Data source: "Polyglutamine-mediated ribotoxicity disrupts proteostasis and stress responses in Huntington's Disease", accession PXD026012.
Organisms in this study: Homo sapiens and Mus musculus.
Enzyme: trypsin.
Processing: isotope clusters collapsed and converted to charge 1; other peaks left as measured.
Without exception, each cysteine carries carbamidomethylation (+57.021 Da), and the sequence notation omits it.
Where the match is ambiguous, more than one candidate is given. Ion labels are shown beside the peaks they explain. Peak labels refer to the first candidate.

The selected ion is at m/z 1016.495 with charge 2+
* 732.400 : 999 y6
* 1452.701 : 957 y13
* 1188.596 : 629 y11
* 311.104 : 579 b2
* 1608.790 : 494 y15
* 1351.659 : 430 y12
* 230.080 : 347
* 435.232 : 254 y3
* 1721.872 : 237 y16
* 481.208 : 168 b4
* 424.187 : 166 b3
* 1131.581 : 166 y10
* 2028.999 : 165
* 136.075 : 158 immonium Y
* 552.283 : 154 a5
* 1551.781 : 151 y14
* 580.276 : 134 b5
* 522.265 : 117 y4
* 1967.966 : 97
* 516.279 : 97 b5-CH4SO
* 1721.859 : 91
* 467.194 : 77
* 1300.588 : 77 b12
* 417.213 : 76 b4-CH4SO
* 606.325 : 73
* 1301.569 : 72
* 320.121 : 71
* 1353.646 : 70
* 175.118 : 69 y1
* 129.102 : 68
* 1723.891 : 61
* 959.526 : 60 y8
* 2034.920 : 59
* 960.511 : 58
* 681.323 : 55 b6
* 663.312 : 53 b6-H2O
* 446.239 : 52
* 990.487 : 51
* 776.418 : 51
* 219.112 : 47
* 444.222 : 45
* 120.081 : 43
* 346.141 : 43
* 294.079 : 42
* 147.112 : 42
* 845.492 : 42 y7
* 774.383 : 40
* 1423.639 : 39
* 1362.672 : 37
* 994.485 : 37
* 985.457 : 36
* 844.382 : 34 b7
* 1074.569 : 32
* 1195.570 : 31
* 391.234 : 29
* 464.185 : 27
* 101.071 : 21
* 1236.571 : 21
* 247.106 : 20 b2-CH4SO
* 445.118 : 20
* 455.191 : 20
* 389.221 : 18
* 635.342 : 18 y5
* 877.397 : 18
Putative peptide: YM(+15.99)IGVTYGGDNIPLSPYR, probability 99%
Modified residues: oxidation on M2; Monoisotopic mass: 2030.9772 Da; Explained intensity: 75%; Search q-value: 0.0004; Protein match: Filamin-B (Flnb, Q80X90); Residues: 1588-1605; Protein's organism: Mus musculus; Order not shown by the fragments: Y1-M2, G9-D10, P16-Y17